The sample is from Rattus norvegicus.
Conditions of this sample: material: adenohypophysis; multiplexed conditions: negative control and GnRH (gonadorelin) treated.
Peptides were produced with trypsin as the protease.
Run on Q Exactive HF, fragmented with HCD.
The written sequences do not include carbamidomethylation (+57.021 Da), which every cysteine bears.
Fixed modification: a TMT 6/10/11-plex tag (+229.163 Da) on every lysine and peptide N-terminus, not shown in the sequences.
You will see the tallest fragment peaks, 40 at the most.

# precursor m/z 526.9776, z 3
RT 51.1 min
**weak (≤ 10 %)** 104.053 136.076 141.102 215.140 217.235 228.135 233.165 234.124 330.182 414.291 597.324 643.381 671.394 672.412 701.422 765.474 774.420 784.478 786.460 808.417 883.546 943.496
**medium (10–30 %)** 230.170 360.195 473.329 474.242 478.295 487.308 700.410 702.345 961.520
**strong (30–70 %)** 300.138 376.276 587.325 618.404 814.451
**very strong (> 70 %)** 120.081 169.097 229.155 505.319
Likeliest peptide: EDILNFLEK (0.99)
Modifications: only the fixed ones | Calculated monoisotopic mass: 1577.9071 Da | Mass error: +2.5 ppm | Bonds covered: 7 of 8 | From protein: Dihydrolipoamide acetyltransferase component of pyruvate dehydrogenase complex (Dbt, F7EMY8) | Location: 203-211 | Precursor neutral mass: 1577.911 Da
Assignments:
y1	376.276
y2	505.319
y3	618.404
y4	765.474
b2	474.242
b3	587.325
b4	700.410
b5	814.451
b6	961.520
y2-18	487.308
a4	672.412
a5	786.460
internal LN	228.135
imm(F)	120.081
intact tag	230.170